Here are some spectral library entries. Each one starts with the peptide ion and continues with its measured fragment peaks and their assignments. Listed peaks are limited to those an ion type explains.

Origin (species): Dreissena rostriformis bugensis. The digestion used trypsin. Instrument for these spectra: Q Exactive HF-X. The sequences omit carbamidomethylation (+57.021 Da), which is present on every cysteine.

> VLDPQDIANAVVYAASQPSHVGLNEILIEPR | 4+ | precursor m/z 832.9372
136.0755 = 85.7 <immonium Y>
185.1649 = 52.4 <a2+>
213.1605 = 31.5 <b2+>
235.1073 = 21.9 <int(YA)>
272.1717 = 100.0 <y2+>
328.1861 = 30.7 <b3+>
401.2151 = 26.5 <y3+>
514.2991 = 51.2 <y4+>
627.3822 = 64.8 <y5+>
740.4696 = 26.7 <y6+>
787.4381 = 65.4 <y14++>
842.9573 = 20.3 <y15-NH3++>
894.9731 = 28.9 <y16++>
930.5071 = 50.7 <y17++>
966.0256 = 37.1 <y18++>
966.5155 = 40.9 <y8-NH3+>
983.5507 = 21.2 <y8+>
1047.5460 = 42.8 <y19++>
1097.0887 = 25.0 <y20++>
1153.6588 = 65.5 <y10+>
1252.7175 = 31.4 <y11+>
1573.8772 = 25.8 <y14+>
Probability correct: 90%

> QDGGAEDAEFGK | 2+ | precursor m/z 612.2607
101.0712 = 28.1 <a1+>
120.0808 = 23.5 <immonium F>
129.0657 = 16.6 <int(GA)>
129.1022 = 100.0 <y1-H2O+>
130.0863 = 41.6 <y1-NH3+>
147.1126 = 63.0 <y1+>
204.1343 = 52.9 <y2+>
227.0656 = 28.8 <b2-NH3+>
341.1082 = 54.4 <b4-NH3+>
351.2027 = 60.0 <y3+>
551.2827 = 29.1 <y5+>
603.7543 = 36.4 <precursor-NH3++>
666.3085 = 38.9 <y6+>
795.3483 = 26.0 <y7+>
855.3159 = 19.4 <b9-H2O+>
866.3937 = 17.9 <y8+>
980.4301 = 24.1 <y10+>
Probability correct: 99%

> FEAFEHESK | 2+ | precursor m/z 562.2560
102.0552 = 13.6 <immonium E>
110.0715 = 30.5 <immonium H>
120.0809 = 100.0 <immonium F>
129.1022 = 69.2 <y1-H2O+>
130.0863 = 15.6 <y1-NH3+>
147.1126 = 27.3 <y1+>
234.1458 = 10.2 <y2+>
249.1232 = 66.0 <a2+>
267.1080 = 19.1 <int(EH)>
277.1183 = 38.9 <b2+>
345.1761 = 6.8 <y3-H2O+>
348.1534 = 7.7 <b3+>
363.1884 = 8.2 <y3+>
485.2144 = 8.7 <int(AFEH)>
500.2449 = 21.2 <y4+>
629.2835 = 12.0 <y5+>
829.3829 = 7.9 <y7-H2O+>
847.3920 = 45.5 <y7+>
976.4342 = 11.1 <y8+>
Probability correct: 99%

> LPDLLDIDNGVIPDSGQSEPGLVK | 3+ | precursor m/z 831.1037
129.1024 = 24.6 <y1-H2O+>
147.1128 = 21.3 <y1+>
185.0929 = 13.4 <int(PD-CO)>
199.1805 = 17.2 <int(LL-CO)>
213.0872 = 33.1 <int(PD)>
227.1756 = 17.7 <int(LL)>
268.1653 = 12.6 <int(PGL)>
300.1196 = 16.6 <int(PDS)>
485.2000 = 14.0 <int(PDSGQ)>
513.3395 = 91.5 <y5+>
554.2829 = 23.1 <int(PDLLD)>
598.7999 = 11.6 <y12-NH3++>
607.3058 = 79.5 <y12++>
667.3677 = 33.0 <b6+>
729.4218 = 33.2 <y7+>
780.4476 = 16.2 <b7+>
895.4725 = 16.5 <b8+>
914.4913 = 18.0 <y9+>
1001.5275 = 29.3 <y10+>
1049.5073 = 14.0 <b10-NH3+>
1066.5421 = 47.7 <b10+>
1116.5479 = 19.7 <y11+>
1165.6041 = 21.8 <b11+>
1213.6038 = 100.0 <y12+>
Probability correct: 98%

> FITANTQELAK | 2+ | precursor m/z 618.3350
101.0704 = 9.6 <immonium Q>
120.0810 = 67.5 <immonium F>
129.1024 = 48.7 <y1-H2O+>
130.0861 = 18.1 <y1-NH3+>
147.1128 = 29.9 <y1+>
201.1216 = 8.9 <y2-NH3+>
233.1648 = 100.0 <a2+>
261.1599 = 21.8 <b2+>
689.3862 = 11.3 <y6+>
803.4206 = 22.5 <y7+>
874.4576 = 17.3 <y8+>
975.5091 = 50.1 <y9+>
Probability correct: 99%